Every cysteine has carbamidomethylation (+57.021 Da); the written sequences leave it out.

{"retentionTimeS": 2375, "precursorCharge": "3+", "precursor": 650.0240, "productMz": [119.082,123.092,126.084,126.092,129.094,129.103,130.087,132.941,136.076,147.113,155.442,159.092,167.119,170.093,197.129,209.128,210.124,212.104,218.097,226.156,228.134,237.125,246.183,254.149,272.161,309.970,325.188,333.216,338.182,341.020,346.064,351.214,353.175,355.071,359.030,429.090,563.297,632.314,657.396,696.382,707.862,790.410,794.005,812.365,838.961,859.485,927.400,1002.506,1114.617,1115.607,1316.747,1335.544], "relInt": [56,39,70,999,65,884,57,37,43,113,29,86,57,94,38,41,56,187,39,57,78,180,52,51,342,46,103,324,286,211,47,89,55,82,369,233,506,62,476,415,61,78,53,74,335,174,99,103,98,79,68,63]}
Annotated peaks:
129.10 → y1-H2O
563.30 → internal-PPRPD
657.40 → y6
272.16 → b2
838.96 → y16 2+
333.22 → y3
859.49 → y8
147.11 → y1
325.19 → internal-PNI
1114.62 → y11
351.21 → b6-H2O 2+
130.09 → y1-NH3
246.18 → y2
254.15 → b2-H2O
Candidates, best first:
* (ac)-TKPPRPDSPATTPNISVK	fairly high
Elemental formula: C85H142N24O28
Calculated mass: 1947.0425 Da
Share of listed intensity explained: 43%
Order not shown by the fragments: T1-K2, P3-D7, S8-A10, P13-I15

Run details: Sample: Homo sapiens. The peptides result from digestion with trypsin. The spectra were recorded with HCD fragmentation.